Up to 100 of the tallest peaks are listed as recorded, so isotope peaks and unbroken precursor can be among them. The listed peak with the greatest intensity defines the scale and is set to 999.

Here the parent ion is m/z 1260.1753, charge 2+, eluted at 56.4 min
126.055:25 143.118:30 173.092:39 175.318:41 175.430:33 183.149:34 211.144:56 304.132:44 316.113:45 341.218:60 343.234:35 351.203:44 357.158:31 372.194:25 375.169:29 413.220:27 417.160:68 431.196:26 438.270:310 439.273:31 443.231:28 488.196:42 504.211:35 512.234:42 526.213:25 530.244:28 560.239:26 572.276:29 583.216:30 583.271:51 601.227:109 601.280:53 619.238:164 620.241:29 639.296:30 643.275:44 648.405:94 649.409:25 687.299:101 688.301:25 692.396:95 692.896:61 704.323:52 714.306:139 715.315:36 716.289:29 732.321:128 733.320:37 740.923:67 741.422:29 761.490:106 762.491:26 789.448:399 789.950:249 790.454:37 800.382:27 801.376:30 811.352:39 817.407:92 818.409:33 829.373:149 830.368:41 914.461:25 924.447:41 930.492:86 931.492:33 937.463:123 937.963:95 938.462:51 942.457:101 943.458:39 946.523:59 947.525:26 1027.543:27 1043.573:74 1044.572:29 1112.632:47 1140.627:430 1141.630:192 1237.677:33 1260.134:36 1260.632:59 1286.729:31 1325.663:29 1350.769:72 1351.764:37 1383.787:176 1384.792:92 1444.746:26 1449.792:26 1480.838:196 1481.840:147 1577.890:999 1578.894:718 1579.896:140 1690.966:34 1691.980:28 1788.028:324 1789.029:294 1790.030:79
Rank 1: MATAEDLPLPPPPALEDLPLPPPK
Certainty: very strong
Other contenders: none close
Explained intensity: 70%
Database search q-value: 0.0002
From protein: Xin actin-binding repeat-containing protein 1 (XIRP1, Q702N8)
Residues: 16-39
Measured neutral mass: 2518.336 Da
Labelled peaks:
341.218  y3
438.270  y4
648.405  y6
761.490  y7
1286.729  y12
1383.787  y13
692.396  y13²⁺
1480.838  y14
740.923  y14²⁺
1577.890  y15
789.448  y15²⁺
1690.966  y16
1788.028  y17
304.132  b3
375.169  b4
504.211  b5
619.238  b6
732.321  b7
829.373  b8
942.457  b9
357.158  b4-H2O
601.227  b6-H2O
714.306  b7-H2O
924.447  b9-H2O
704.323  a7
801.376  a8
914.461  a9
173.092  internal AT
183.149  internal LP-CO
211.144  internal LP
316.113  internal AED
417.160  internal TAED
439.273  y4 iso1
620.241  b6 iso1
649.409  y6 iso1
692.896  y13²⁺ iso1
715.315  b7-H2O iso1
733.320  b7 iso1
741.422  y14²⁺ iso1
762.491  y7 iso1
789.950  y15²⁺ iso1
790.454  y15²⁺ iso2
943.458  b9 iso1
1384.792  y13 iso1
1481.840  y14 iso1
1578.894  y15 iso1
1579.896  y15 iso2
1691.980  y16 iso1
1789.029  y17 iso1
1790.030  y17 iso2

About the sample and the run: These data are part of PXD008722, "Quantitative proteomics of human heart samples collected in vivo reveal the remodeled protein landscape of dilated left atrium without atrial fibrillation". Sample from Homo sapiens. Sample conditions: material: right atrium biopsy; clinical group: mitral valve regurgitation; fraction: 11. Peptides were produced with trypsin as the protease. Fragmentation by HCD; spectra measured on Q Exactive.